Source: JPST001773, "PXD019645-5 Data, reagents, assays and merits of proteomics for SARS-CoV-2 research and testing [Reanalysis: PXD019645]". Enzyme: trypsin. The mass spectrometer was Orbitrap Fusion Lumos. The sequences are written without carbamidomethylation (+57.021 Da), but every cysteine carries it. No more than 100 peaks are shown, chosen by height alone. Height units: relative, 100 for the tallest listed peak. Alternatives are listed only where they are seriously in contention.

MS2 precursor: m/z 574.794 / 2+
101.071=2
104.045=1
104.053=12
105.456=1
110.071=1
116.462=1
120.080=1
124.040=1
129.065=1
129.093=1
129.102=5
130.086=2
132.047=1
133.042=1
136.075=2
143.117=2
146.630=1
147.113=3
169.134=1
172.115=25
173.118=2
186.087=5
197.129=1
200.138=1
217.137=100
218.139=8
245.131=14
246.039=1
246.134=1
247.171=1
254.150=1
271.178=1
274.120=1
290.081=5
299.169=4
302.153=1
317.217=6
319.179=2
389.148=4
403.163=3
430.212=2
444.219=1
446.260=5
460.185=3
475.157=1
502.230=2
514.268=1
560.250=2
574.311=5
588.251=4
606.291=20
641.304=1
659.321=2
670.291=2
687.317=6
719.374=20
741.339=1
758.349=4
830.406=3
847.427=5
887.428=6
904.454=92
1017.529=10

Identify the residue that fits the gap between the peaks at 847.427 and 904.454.
Taking the difference yields 57.027, in agreement with glycine (G), residue mass 57.021.

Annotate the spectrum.
- 101.071: immonium Q
- 104.053: immonium M
- 129.102: y1-H2O
- 130.086: y1-NH3
- 133.042: immonium C(cam)
- 147.113: y1
- 186.087: internal-GQ
- 200.138: y2-H2O
- 217.137: a2
- 218.139: a2 13C
- 245.131: b2
- 246.134: b2 13C
- 274.120: internal-IC
- 290.081: internal-CE
- 299.169: internal-IGQ
- 302.153: b3
- 317.217: y3
- 389.148: internal-CEV
- 403.163: internal-ICE
- 430.212: b4
- 444.219: y8-NH3++
- 446.260: y4
- 460.185: internal-CEVA
- 502.230: internal-ICEV
- 606.291: y5
- 719.374: y6
- 830.406: y7-NH3
- 847.427: y7
- 887.428: y8-NH3
- 904.454: y8
- 1017.529: y9

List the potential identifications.
1. MIGQICEVAK (confidence 99%)

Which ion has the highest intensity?
m/z 217.137 is labelled a2, which refers to the first 2 residues (MI), charge 1+, minus CO.